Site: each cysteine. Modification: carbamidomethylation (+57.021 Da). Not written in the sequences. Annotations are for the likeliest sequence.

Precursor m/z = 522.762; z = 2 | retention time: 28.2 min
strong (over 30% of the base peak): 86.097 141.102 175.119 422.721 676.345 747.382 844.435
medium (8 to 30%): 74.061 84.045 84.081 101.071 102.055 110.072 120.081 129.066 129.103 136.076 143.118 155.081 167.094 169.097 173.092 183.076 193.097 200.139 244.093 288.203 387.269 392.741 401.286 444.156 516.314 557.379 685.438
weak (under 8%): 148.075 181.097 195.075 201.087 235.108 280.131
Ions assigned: 175.119 y1; 288.203 y2; 401.286 y3; 516.314 y4; 676.345 y5; 747.382 y6; 844.435 y7; 422.721 y7 2+; 201.087 b2; 183.076 b2-H2O; 280.131 b3-H2O; 102.055 a1; 173.092 a2; 141.102 int AP-CO; 169.097 int AP; 444.156 int PACD; 84.045 E-H2O immonium; 86.097 L/I immonium
Matches:
  EAPACDILR [99%]
Chemical formula: C43H73N13O15S
Monoisotopic mass: 1043.5070 Da
Share of listed intensity explained: 65%
Cleavages seen: 7 of 8
Organism: Toxoplasma gondii
Residues the ladder does not order: E1-A2

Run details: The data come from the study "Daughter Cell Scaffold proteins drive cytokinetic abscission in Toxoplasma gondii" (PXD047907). The sample derives from Toxoplasma gondii GT1. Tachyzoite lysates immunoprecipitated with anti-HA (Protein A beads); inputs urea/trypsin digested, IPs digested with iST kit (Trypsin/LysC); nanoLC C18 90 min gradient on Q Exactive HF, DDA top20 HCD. Experimental condition: material: tachyzoites. Proteolytic enzyme: trypsin.